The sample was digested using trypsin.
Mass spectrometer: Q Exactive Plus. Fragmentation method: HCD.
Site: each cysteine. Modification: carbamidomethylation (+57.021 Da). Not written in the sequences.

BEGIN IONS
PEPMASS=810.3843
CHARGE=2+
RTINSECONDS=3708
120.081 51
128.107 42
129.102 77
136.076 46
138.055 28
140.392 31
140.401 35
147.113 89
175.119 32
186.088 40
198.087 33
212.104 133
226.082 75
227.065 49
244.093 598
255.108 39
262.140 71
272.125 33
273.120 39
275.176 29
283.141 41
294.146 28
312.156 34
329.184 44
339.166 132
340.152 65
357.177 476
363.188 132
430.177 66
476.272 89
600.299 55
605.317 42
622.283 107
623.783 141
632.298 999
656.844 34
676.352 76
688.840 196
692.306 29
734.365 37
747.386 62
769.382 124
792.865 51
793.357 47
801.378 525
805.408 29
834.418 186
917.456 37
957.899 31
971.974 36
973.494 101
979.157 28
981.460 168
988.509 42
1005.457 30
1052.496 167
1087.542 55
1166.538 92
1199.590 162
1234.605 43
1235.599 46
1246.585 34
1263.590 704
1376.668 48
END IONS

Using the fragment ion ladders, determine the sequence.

From precursor m/z 810.3843 and charge 2+, the neutral mass comes to 1618.754 Da.

Series: y; read from: C-terminus; start: water plus a proton (19.018):
y1 147.113: +128.095 = K
y2 262.140: +115.027 = D
y3 363.188: +101.048 = T
y4 476.272: +113.084 = L/I
y5 605.317: +129.045 = E
y6 676.352: +71.035 = A
y7 747.386: +71.034 = A
y8 834.418: +87.032 = S
y9 981.460: +147.042 = M(+15.99)
y10 1052.496: +71.036 = A
y11 1166.538: +114.042 = N
y12 1263.590: +97.052 = P
y13 1376.668: +113.078 = L/I
Whole peptide (MH+) minus the last y ion: 243.09 = a gap that could be D + Q, or E + N, or G + W

Reading from the N-terminal end, the b series starts at a proton (1.007):
b2 244.093: +243.086 = a gap that could be D + Q, or E + N, or G + W
b3 357.177: +113.084 = L/I

Putting the steps together: {243.086}LPNAM[Oxidation]SAAELTDK. This is not a full sequence. L stands for leucine or isoleucine, which have the same mass.

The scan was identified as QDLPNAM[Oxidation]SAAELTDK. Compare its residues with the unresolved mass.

The gap of 243.086 is QD, calculated 243.086.
Calculated mass 1618.751 Da; observed 1618.754 Da.

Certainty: 99%
Explained peaks: y(1) (147.113); y(2) (262.140); y(3) (363.188); y(4) (476.272); y(5) (605.317); y(6) (676.352); y(7) (747.386); y(8) (834.418); y(9) (981.460); y(10) (1052.496); y(11) (1166.538); y(12) (1263.590); y(12)^2+ (632.298); y(13) (1376.668); y(13)^2+ (688.840); b(2) (244.093); b(3) (357.177); y(1)-H2O (129.102); y(9)-CH4SO (917.456); y(12)-CH4SO (1199.590); y(12)-CH4SO^2+ (600.299); y(12)-NH3^2+ (623.783); y(13)-CH4SO^2+ (656.844); b(2)-H2O (226.082); b(2)-NH3 (227.065); b(3)-H2O (339.166); b(3)-NH3 (340.152); b(6)-NH3 (622.283); a(3) (329.184); p-H2O^2+ (801.378); internal-NA (186.088); internal-PN (212.104); internal-AAE (272.125); internal-PNA (283.141); internal-PNAM[Oxidation] (430.177)